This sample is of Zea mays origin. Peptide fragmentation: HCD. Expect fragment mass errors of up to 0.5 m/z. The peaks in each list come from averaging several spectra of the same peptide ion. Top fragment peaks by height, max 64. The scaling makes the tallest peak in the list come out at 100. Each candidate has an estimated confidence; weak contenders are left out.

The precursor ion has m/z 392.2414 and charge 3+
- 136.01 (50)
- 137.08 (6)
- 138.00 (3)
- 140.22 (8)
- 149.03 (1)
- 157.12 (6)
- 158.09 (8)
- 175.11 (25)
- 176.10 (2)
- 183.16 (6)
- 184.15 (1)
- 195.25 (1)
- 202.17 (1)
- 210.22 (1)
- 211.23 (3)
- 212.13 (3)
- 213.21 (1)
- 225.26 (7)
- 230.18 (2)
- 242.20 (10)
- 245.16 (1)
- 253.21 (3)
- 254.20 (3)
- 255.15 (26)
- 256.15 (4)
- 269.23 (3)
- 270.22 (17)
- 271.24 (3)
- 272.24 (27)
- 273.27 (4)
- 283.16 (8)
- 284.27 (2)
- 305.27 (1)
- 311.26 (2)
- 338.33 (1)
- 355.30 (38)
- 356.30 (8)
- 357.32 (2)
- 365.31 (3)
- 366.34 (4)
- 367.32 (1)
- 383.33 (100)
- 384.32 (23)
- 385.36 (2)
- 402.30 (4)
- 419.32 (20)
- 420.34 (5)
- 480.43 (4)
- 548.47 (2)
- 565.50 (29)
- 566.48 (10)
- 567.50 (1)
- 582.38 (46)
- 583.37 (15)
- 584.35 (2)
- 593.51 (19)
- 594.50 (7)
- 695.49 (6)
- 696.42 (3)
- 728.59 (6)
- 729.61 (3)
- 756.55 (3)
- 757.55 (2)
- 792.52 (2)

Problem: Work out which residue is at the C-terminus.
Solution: The residue is arginine (R).

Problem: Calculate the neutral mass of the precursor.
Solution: Neutral mass = 3 × (m/z − 1.00728) = 1173.702 Da.

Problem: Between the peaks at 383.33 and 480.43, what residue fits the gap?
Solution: The match is proline (P): gap 97.10, residue mass 97.05.

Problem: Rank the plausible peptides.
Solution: RLLPLYFPR 99%

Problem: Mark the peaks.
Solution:
ion	m/z
y1	175.11
y2	272.24
y3	419.32
y4	582.38
y5	695.49
y6	792.52
b2	270.22
b3	383.33
b4	480.43
b5	593.51
b6	756.55
y2-NH3	255.15
y3-NH3	402.30
b2-NH3	253.21
b3-H2O	365.31
b3-NH3	366.34
a2	242.20
a3	355.30
imm. Y	136.01
b3 M+1	384.32
y3 M+1	420.34
y4 M+1	583.37
b5 M+1	594.50
y5 M+1	696.42
b6 M+1	757.55

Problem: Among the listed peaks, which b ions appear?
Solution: b2, b3, b4, b5 and b6.

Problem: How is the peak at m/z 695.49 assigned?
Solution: The peak at m/z 695.49 comes from y5, that is, the last 5 residues (LYFPR), charge 1+.

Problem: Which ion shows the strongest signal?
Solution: Identity of m/z 383.33: b3 - the first 3 residues (RLL), charge 1+.